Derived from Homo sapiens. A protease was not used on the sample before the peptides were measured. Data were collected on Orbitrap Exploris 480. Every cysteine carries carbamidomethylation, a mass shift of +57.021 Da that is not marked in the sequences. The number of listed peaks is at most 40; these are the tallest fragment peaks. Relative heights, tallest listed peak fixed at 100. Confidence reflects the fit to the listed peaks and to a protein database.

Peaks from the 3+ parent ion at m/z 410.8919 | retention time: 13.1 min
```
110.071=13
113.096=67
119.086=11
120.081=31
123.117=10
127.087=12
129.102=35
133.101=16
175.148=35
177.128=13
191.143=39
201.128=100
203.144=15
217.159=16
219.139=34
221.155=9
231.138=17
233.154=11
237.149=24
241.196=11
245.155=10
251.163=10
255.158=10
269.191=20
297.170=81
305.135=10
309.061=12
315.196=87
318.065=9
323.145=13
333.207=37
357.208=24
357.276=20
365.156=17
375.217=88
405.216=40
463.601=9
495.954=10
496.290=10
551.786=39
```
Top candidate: KSEIAHRFKD
Estimated confidence: possible
Peak identities:
parent-NH3^3+: 405.216
y9^2+: 551.786
imm F: 120.081
imm H: 110.071